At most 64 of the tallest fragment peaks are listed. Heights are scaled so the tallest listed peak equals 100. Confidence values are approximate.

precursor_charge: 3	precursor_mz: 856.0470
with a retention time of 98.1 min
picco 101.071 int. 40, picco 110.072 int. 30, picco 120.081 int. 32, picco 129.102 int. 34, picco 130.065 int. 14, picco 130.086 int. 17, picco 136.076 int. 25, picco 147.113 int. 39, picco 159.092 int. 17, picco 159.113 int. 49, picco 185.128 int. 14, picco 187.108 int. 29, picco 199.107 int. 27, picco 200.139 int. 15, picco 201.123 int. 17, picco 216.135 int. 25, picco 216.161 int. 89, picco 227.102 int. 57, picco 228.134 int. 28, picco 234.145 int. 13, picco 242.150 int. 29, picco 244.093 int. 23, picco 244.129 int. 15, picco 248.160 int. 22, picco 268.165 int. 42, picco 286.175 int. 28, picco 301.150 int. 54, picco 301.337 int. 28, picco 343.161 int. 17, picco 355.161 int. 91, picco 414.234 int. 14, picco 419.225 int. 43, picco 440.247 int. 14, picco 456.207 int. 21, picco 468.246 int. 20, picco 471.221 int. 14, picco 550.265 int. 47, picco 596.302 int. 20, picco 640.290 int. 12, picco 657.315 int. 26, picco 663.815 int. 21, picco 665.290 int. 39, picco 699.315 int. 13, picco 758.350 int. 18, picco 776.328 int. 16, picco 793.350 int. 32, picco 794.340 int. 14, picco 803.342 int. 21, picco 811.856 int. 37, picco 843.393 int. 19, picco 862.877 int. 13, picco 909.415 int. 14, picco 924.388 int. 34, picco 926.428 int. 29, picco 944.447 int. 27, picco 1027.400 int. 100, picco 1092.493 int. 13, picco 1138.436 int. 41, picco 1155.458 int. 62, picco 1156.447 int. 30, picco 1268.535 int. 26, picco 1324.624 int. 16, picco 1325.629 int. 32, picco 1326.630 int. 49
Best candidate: SVNLDQWTPEQIQCMQDMGNTK (prob. 99%)
Elemental formula: C106H168N30O38S3
Precursor error: -4.1 ppm
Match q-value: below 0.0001
Species: Mus musculus
Measured neutral mass: 2565.119 Da
Order not fixed by the main ion series: S1-V2, D5-Q6, P9-Q11, G19-N20
Annotated peaks: y1+ at 147.113; y2+ at 248.160; y4+ at 419.225; y5+ at 550.265; y6+ at 665.290; y7+ at 793.350; y8+ at 924.388; y9+ at 1027.400; y10+ at 1155.458; y11+ at 1268.535; y14++ at 811.856; b2+ at 187.108; b3+ at 301.150; b4+ at 414.234; b6+ at 657.315; b7+ at 843.393; b8+ at 944.447; y1-H2O+ at 129.102; y1-NH3+ at 130.086; y7-NH3+ at 776.328; y10-NH3+ at 1138.436; y14-NH3++ at 803.342; b6-NH3+ at 640.290; b8-H2O+ at 926.428; a2+ at 159.113; internal-TP at 199.107; internal-NL-CO at 200.139; internal-PE at 227.102; internal-NL at 228.134; internal-QI at 242.150; internal-DQ at 244.093; internal-NLD at 343.161; internal-PEQ at 355.161; internal-TPEQ at 456.207; internal-PEQI at 468.246; internal-NLDQ at 471.221; internal-PEQIQ at 596.302; internal-PEQIQC at 699.315; imm Q at 101.071; imm W at 159.092

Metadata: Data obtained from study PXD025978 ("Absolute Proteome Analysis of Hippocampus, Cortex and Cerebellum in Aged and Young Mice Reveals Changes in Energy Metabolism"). The sample originates from Mus musculus. Conditions of this sample: strain: C57BL/10J; extract: SDS lysate, MED FASP LysC and trypsin digest. Cleaved with trypsin. Spectra were recorded on Q Exactive HF using HCD fragmentation.